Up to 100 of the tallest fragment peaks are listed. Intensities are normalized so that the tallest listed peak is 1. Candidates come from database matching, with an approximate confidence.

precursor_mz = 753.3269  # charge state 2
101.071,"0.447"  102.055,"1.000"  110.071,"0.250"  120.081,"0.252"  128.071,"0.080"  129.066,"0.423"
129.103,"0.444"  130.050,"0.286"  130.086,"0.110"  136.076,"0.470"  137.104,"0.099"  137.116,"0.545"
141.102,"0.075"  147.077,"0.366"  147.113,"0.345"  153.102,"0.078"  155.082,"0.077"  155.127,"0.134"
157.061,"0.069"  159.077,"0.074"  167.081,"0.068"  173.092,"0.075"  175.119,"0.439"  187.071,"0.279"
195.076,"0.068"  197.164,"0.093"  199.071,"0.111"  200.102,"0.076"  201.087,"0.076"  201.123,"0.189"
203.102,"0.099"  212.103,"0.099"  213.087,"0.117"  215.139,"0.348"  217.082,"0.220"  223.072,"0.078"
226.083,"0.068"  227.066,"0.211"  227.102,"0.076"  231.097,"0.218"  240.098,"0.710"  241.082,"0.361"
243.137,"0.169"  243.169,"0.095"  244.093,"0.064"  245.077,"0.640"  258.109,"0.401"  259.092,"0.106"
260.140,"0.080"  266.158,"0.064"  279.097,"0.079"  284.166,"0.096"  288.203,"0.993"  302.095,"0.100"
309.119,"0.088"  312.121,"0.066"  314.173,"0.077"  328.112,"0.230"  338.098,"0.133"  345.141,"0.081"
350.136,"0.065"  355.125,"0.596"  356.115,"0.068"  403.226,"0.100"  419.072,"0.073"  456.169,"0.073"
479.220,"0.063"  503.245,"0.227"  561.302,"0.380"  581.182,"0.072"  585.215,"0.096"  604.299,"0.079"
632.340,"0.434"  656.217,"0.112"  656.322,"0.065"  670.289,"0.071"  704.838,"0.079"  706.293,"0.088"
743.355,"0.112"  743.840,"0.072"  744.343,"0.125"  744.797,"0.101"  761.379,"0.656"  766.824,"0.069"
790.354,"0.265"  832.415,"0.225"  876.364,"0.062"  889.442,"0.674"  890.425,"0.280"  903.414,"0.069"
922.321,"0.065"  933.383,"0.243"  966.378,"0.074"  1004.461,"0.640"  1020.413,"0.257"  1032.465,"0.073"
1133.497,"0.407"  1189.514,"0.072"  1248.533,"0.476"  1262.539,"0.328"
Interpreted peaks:
m/z 102.055: a1
m/z 288.203: y2
m/z 240.098: b2-H2O
m/z 889.442: y9
m/z 761.379: y7
m/z 245.077: int(DE)
m/z 1004.461: y10
m/z 355.125: b3-H2O
m/z 1248.533: y12
m/z 101.071: imm(Q)
m/z 175.119: y1
m/z 632.340: y6
m/z 129.066: int(GA)
m/z 1133.497: y11
m/z 258.109: b2
m/z 561.302: y5
m/z 241.082: b2-NH3
m/z 187.071: int(AD)
m/z 832.415: y8
m/z 217.082: int(DE-CO)
m/z 227.066: int(DE-H2O)
m/z 744.343: y7-NH3
m/z 656.217: b6-H2O
m/z 744.797: precursor-NH3²⁺
m/z 403.226: y3
m/z 345.141: a3
m/z 201.087: int(AE)
m/z 173.092: int(AE-CO)
m/z 159.077: int(AS)
m/z 356.115: b3-NH3
m/z 244.093: int(QD)
Proposed sequence: EQDEN(deam)GAEASADLR, 99%
Molecular formula: C58H92N18O29; Monoisotopic mass: 1504.6278 Da; Precursor mass error: +7.6 ppm; Backbone bonds with an ion: 11 of 13; Protein: Moesin (MSN, P26038); Location: 482-495; Organism: Homo sapiens; Precursor neutral mass: 1504.639 Da; Residues whose order the peaks leave open: E1-Q2, S10-A11

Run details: Sample origin: Homo sapiens. Ions fragmented via HCD.